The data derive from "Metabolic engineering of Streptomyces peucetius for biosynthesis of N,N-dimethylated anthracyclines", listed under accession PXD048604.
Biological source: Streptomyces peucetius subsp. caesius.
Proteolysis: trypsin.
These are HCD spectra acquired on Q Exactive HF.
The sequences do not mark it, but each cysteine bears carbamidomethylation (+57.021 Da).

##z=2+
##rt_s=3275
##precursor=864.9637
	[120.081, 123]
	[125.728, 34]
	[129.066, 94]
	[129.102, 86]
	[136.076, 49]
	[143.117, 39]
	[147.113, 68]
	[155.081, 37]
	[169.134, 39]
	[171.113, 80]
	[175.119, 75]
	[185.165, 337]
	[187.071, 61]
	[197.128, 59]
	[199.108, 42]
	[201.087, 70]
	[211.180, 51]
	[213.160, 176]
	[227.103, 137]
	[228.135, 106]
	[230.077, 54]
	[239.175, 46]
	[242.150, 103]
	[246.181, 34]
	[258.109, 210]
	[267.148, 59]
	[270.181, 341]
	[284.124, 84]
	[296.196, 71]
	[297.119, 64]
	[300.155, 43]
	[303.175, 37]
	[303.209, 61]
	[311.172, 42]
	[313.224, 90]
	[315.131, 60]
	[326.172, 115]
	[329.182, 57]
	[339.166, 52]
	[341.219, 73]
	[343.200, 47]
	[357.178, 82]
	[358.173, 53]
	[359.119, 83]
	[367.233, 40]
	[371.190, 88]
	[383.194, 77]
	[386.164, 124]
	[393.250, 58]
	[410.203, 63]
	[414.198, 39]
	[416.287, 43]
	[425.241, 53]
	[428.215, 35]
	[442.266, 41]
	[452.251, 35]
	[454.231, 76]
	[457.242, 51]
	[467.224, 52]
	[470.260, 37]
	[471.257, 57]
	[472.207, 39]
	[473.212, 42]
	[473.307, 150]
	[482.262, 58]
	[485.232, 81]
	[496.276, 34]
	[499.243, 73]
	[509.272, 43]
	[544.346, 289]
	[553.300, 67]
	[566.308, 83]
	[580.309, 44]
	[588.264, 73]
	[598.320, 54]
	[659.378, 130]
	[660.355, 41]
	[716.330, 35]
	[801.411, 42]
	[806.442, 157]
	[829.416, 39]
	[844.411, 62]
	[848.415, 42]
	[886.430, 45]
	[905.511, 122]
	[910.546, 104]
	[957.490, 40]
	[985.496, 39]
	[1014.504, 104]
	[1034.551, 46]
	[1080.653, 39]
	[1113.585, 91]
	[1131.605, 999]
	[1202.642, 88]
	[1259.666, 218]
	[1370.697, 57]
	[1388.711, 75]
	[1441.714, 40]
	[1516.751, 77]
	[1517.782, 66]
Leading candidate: VLGAEGAPEVFDAGLGVK
Conf.: high
Modifications: none | Chemical formula: C78H125N19O25 | Bonds covered: 15 of 17 | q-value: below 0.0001 | Order not fixed by the main ion series: V1-L2, L15-G16
Fragment assignments:
1131.605 → y11
270.181 → b3
185.165 → a2
544.346 → y6
1259.666 → y13
258.109 → internal GAE
213.160 → b2
806.442 → y8
473.307 → y5
227.103 → internal PE
659.378 → y7
120.081 → F immonium
905.511 → y9
326.172 → internal PEV
228.135 → internal GLG
242.150 → internal LGA
129.066 → internal GA
1113.585 → y11-H2O
313.224 → a4
371.190 → internal LGAE
1202.642 → y12
129.102 → y1-H2O
566.308 → y11++
357.178 → internal DAGL
171.113 → internal LG
1516.751 → y16
1388.711 → y14
588.264 → internal PEVFD
341.219 → b4
201.087 → internal AE
147.113 → y1
187.071 → internal EG
315.131 → internal GAEG
1370.697 → y14-H2O
598.320 → b7
1034.551 → y10
580.309 → b7-H2O
416.287 → y4
509.272 → b6-H2O
199.108 → internal PE-CO
442.266 → a5
143.117 → internal LG-CO
470.260 → b5
452.251 → b5-H2O
246.181 → y2